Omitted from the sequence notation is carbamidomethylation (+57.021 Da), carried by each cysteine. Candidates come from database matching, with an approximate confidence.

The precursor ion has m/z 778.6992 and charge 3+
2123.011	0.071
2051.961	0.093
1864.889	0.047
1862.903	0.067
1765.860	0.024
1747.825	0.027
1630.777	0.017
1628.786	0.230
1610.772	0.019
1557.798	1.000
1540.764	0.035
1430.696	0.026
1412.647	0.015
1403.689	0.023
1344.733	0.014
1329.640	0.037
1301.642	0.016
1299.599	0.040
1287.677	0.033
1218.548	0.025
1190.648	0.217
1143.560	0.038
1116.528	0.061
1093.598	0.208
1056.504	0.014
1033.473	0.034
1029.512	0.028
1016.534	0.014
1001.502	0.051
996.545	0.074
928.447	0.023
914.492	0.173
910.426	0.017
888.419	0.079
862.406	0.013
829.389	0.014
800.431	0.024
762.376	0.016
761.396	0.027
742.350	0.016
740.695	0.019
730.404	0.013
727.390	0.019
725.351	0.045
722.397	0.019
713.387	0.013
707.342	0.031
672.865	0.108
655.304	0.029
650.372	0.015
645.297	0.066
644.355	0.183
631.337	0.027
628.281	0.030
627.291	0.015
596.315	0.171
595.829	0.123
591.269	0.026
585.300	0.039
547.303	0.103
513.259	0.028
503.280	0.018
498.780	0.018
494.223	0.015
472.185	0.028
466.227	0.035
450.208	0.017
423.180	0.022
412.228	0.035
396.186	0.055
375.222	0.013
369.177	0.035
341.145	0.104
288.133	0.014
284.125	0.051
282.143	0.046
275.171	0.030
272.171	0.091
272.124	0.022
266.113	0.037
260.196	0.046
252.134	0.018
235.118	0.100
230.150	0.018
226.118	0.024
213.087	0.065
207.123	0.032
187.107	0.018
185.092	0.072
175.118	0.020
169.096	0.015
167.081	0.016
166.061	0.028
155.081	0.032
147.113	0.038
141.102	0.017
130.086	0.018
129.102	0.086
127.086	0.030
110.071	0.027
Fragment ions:
  147.113 y1 +K
  275.171 y3 +GA
  412.228 y4 +H
  596.315 y6 +PS
  725.351 y7 +E
  888.419 y8 +Y
  1001.502 y9 +L
  1116.528 y10 +D
  1301.642 y12 +GK
  1628.786 y15 +PET
  1765.860 y16 +H
  1862.903 y17 +P
  213.087 b2 +DP
  284.125 b3 +A
  341.145 b4 +G
  472.185 b5 +M
  1218.548 b12
  129.102 y1-H2O
  130.086 y1-NH3
  707.342 y7-H2O
  1610.772 y15-H2O
  1747.825 y16-H2O
  266.113 b3-H2O
  185.092 a2
  226.118 int. PAG
  423.180 int. GMPH
  450.208 int. PSHGA
  591.269 int. PAGMPH
  110.071 immonium H
Matches:
- DPAGMPHPETGKDLYEPSHGAK (confidence 0.99)
Elemental formula: C101H152N28O34S | Calculated monoisotopic mass: 2333.0746 Da | Residues the ladder does not order: D1-P2, P8-T10, G11-K12, P17-S18, G20-A21

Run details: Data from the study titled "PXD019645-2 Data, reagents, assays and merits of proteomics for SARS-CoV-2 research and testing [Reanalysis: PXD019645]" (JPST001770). The protease here was trypsin. MS/MS acquired on Orbitrap Fusion Lumos.